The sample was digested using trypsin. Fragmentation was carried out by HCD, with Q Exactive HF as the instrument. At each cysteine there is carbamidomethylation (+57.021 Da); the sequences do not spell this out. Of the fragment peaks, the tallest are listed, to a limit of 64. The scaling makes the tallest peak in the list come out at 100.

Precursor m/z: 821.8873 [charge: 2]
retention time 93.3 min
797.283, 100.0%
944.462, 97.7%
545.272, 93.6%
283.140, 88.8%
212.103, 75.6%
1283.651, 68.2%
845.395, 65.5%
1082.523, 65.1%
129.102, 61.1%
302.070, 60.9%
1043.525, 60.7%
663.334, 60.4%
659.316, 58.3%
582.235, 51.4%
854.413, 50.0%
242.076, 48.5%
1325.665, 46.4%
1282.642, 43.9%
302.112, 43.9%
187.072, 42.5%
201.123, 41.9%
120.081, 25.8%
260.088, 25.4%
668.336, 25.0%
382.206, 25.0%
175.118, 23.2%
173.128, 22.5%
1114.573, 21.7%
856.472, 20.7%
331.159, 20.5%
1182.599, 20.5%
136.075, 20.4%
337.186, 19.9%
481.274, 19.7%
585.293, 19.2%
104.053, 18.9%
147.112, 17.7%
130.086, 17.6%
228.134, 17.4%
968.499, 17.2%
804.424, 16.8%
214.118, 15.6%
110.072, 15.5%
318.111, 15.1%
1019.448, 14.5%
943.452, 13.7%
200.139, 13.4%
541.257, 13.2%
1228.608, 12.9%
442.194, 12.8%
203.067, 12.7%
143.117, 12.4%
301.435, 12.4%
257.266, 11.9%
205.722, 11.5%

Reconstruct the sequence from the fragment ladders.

The 2+ precursor at m/z 821.8873 corresponds to a neutral mass of 1641.760 Da.

From a start of water plus a proton (19.018), the y ions read from the C-terminal end:
y1 147.112: +128.094 = K
y(n) 545.272: +398.160 = residues not identified by this step
y(n) 659.316: +114.044 = N
y(n) 845.395: +186.079 = W
y(n) 944.462: +99.067 = V
y(n) 1043.525: +99.063 = V
y(n) 1114.573: +71.048 = A
y(n) 1228.608: +114.035 = N
y(n) 1325.665: +97.057 = P
Last y ion to MH+: 317.10 = tentatively M + W, order unknown

In the b series, reading runs from the N-terminus and begins at a proton (1.007):
b(n) 187.072: +186.065 = tentatively W, or A + D, or E + G, order unknown
b(n) 318.111: +131.039 = M

So far the sequence reads [gap 186.065]MPNAVVWN[gap 398.160]K, with masses in place of the unread parts.

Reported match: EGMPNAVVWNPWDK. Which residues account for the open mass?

EG accounts for the 186.065 gap (calc. 186.064).
PWD accounts for the 398.160 gap (calc. 398.159).
Calculated mass 1641.761 Da; observed 1641.760 Da.

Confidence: 0.99
Assignments:
m/z 104.053: imm(M)
m/z 129.102: y1-H2O
m/z 130.086: y1-NH3
m/z 147.112: y1
m/z 187.072: b2
m/z 283.140: int. PNA
m/z 318.111: b3
m/z 382.206: int. PNAV
m/z 481.274: int. PNAVV
m/z 545.272: y4
m/z 582.235: b6-H2O
m/z 659.316: y5
m/z 663.334: y11 2+
m/z 845.395: y6
m/z 944.462: y7
m/z 1043.525: y8
m/z 1114.573: y9
m/z 1228.608: y10
m/z 1325.665: y11